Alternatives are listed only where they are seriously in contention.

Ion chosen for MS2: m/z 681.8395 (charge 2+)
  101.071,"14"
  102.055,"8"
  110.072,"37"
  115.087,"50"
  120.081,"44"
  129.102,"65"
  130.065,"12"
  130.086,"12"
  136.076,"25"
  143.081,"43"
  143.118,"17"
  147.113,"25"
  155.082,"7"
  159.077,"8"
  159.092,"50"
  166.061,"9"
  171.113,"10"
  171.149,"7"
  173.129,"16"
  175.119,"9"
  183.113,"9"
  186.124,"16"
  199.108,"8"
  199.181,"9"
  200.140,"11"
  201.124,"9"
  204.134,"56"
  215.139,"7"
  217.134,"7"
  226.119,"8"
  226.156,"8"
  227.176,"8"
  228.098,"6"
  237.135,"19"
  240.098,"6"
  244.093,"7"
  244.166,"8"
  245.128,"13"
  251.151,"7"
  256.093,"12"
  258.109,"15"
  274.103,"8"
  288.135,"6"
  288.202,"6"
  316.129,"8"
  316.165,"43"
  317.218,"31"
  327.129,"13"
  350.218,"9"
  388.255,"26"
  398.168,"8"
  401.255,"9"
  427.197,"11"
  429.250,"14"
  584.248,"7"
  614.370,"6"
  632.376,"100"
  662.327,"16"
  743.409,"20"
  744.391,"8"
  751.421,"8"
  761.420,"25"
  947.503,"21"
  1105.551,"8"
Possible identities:
1) AADGTWEPFALGK, 99%
Modifications: none
Monoisotopic mass: 1361.6616 Da
Error: +2.1 ppm
Share of listed intensity explained: 70%
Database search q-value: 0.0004
Neutral mass: 1361.664 Da
Residues whose order the peaks leave open: G4-T5, P8-F9
Marked peaks: {"y(1)": 147.113, "y(2)": 204.134, "y(3)": 317.218, "y(4)": 388.255, "y(6)": 632.376, "y(7)": 761.420, "y(8)": 947.503, "b(2)": 143.081, "b(3)": 258.109, "y(1)-H2O": 129.102, "y(1)-NH3": 130.086, "y(2)-H2O": 186.124, "y(7)-H2O": 743.409, "y(7)-NH3": 744.391, "b(3)-H2O": 240.098, "b(5)-H2O": 398.168, "b(6)-H2O": 584.248, "a(2)": 115.087, "internal-LG-CO": 143.118, "internal-GT": 159.077, "internal-LG": 171.113, "internal-PF-CO": 217.134, "internal-ADG": 244.093, "internal-PF": 245.128, "internal-DGT-H2O": 256.093, "internal-DGT": 274.103, "internal-TW": 288.135, "internal-WE": 316.129, "internal-PFA": 316.165, "internal-PFAL": 429.250, "Imm-E": 102.055, "Imm-F": 120.081, "Imm-W": 159.092}

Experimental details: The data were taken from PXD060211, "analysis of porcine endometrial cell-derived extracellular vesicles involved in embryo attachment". Organism(s): Sus scrofa domesticus. Recorded for this sample: strain: primary endometrial cells; material: extracellular vesicles from cell culture medium; medium: DMEM without fetal bovine serum. Peptides were produced with trypsin as the protease. Spectra were acquired on Q Exactive.